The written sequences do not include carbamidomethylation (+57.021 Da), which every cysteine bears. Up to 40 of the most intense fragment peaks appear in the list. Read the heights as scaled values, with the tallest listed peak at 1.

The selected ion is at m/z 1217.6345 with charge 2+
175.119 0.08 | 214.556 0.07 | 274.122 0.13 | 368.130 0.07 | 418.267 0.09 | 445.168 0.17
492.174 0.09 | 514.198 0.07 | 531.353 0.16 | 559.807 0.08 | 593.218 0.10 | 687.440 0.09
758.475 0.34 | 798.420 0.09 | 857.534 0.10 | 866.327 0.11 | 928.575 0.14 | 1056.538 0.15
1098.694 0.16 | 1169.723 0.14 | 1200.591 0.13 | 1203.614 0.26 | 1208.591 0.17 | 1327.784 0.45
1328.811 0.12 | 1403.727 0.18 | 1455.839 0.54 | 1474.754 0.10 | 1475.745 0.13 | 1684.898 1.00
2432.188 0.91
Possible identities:
  ICTFNDDIQGTAAVAVAGVLASLK (high)
Modified residues: only the fixed ones; Molecular formula: C106H176N28O35S; Theoretical neutral mass: 2433.2574 Da; Intensity explained: 40%; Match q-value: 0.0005; From protein: Malic enzyme (NEMVEDRAFT_v1g173675, A7SRZ0); Location: 263-286; Organism: Nematostella vectensis; Precursor neutral mass: 2433.254 Da; Residues the ladder does not order: I1-C2, T3-D7, G10-T11, A13-V14, G18-V19, A21-K24
Ions assigned:
ion	m/z
b_2	274.122
y_4	418.267
int(FNDD)	492.174
y_5	531.353
y_7	687.440
y_8	758.475
y_9	857.534
b_7	866.327
y_10	928.575
y_12	1098.694
y_13	1169.723
y_15	1327.784
y_16	1455.839

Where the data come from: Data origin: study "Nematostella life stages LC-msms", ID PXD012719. The sample analysed here came from Nematostella vectensis. Digestion enzyme: trypsin. Analysis was carried out on Q Exactive. Processing: isotope clusters collapsed and converted to charge 1; other peaks left as measured.